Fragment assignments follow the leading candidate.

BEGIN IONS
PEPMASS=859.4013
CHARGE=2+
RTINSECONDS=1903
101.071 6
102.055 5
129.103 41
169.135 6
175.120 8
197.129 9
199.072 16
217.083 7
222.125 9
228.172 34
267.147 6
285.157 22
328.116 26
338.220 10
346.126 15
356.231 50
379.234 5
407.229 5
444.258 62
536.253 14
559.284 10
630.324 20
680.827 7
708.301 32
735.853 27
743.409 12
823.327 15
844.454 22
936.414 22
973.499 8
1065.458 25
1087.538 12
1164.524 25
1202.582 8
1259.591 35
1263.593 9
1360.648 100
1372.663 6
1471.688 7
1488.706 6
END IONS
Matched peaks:
y1+ 175.120
y4+ 444.258
y5+ 559.284
y6+ 630.324
y7+ 743.409
y8+ 844.454
y9+ 973.499
y10+ 1087.538
y11+ 1202.582
y12+ 1259.591
y13+ 1372.663
b2+ 217.083
b3+ 346.126
b2-H2O+ 199.072
b3-H2O+ 328.116
E immonium 102.055
Putative peptide: DTELGDNETIADPTAR
Reliability: confident
Precursor error: +4.5 ppm; Share of listed intensity explained: 36%; Bonds covered: 12 of 15; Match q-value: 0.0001; Protein match: Mitochondrial zinc maintenance protein 1, mitochondrial (MZM1, Q03429); Location: 91-106; Species: Saccharomyces cerevisiae; Residues the ladder does not order: D1-T2, P13-A15

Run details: Sample source (organism): Saccharomyces cerevisiae. The sample: material: mitochondria; genotype: fmp40 deletion; method: Orbitrap Exploris 480, DDA positive mode. Enzyme used for proteolysis: trypsin. Fragmentation mode: HCD.